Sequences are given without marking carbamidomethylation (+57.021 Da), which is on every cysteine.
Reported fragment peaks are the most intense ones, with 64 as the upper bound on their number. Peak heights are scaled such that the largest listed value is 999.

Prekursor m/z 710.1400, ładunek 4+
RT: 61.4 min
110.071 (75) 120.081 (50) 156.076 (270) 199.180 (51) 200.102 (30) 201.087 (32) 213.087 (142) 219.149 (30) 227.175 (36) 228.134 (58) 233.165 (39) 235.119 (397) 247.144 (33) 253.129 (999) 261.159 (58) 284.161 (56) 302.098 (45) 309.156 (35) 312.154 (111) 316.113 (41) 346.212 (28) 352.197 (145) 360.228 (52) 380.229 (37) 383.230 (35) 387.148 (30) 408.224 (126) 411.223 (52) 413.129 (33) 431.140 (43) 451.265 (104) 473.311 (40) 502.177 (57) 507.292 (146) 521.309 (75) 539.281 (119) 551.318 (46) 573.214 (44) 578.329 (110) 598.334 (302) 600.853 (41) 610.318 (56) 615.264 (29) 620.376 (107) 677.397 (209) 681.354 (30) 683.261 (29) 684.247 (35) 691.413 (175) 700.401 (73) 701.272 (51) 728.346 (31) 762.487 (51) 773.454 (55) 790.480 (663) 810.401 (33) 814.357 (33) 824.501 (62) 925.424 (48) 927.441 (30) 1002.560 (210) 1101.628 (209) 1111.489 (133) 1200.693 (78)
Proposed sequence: LPPNVVAVPDVVQAAEDADILIFVVPH [confident]
Mods: none | Matched intensity: 83% | Order taken from the database: L1-V5, P9-D10, Q13-I20
Explained peaks:
110.071  imm. H
120.081  imm. F
156.076  y1
199.180  int(IL-CO)
200.102  int(QA)
201.087  int(AE)
213.087  int(PD)
219.149  int(FV-CO)
227.175  int(IL)
228.134  int(VQ)
233.165  int(IF-CO)
235.119  y2-H2O
247.144  int(FV)
253.129  y2
261.159  int(IF)
302.098  int(DAD)
309.156  int(PPN)
312.154  int(VPD)
316.113  int(AED)
346.212  int(FVV)
352.197  y3
360.228  int(IFV)
387.148  int(AAED)
408.224  int(PPNV)
411.223  int(VPDV)
431.140  int(EDAD)
451.265  y4
473.311  int(LIFV)
507.292  int(PPNVV)
521.309  b5
539.281  int(PDVVQ)
578.329  int(PPNVVA)
598.334  y5
610.318  int(PDVVQA)
620.376  b6
691.413  b7
762.487  a8
773.454  b8-NH3
790.480  b8
824.501  y7
1002.560  b10
1101.628  b11
1200.693  b12

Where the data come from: Sample from Homo sapiens. Ions fragmented via HCD.